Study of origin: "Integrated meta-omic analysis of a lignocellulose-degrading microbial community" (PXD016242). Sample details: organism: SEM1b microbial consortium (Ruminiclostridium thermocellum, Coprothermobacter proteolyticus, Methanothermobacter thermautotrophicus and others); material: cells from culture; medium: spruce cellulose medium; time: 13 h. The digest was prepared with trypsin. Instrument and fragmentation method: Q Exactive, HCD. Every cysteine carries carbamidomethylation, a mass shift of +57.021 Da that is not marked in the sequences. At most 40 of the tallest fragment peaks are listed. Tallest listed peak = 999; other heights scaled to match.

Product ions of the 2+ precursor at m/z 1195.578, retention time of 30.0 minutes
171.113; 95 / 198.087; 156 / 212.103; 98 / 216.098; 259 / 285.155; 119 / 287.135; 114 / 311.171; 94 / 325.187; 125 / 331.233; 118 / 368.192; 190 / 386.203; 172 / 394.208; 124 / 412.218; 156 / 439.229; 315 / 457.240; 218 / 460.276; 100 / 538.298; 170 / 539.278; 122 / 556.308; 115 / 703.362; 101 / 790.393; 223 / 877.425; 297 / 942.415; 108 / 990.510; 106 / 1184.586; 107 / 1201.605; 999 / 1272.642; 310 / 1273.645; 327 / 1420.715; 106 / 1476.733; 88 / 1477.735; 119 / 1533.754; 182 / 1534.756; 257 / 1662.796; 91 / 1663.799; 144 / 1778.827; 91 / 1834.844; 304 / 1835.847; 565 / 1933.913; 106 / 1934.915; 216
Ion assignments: 331.23 [y(3)] | 460.28 [y(4)] | 703.36 [y(6)] | 790.39 [y(7)] | 877.43 [y(8)] | 990.51 [y(9)] | 1201.61 [y(11)] | 1272.64 [y(12)] | 1476.73 [y(14)] | 1533.75 [y(15)] | 1662.80 [y(16)] | 1834.84 [y(18)] | 1933.91 [y(19)] | 171.11 [b(2)] | 285.16 [b(3)] | 386.20 [b(4)] | 457.24 [b(5)] | 556.31 [b(6)] | 1184.59 [y(11)-NH3] | 368.19 [b(4)-H2O] | 439.23 [b(5)-H2O] | 538.30 [b(6)-H2O] | 539.28 [b(6)-NH3] | 198.09 [int. NT-H2O] | 212.10 [int. PN] | 216.10 [int. NT] | 287.14 [int. NTA] | 325.19 [int. PNL] | 412.22 [int. PNLS] | 1273.65 [y(12)+i] | 1477.74 [y(14)+i] | 1534.76 [y(15)+i] | 1663.80 [y(16)+i] | 1835.85 [y(18)+i] | 1934.92 [y(19)+i]
Putative peptide: GLNTAVGDEGGFAPNLSSNEEALK
Reliability: 0.99
PTMs: none
Molecular formula: C101H160N28O39
Intensity explained: 93%
Bonds covered: 16 of 23
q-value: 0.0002
Protein match: Enolase (eno, A0A1H3A0H0)
Position in protein: 197-220
Species: Tepidimicrobium xylanilyticum
Neutral mass: 2389.141 Da
Stretches of unproven order: G1-L2, G7-D8, G11-F12, P14-N15, N19-E20, A22-K24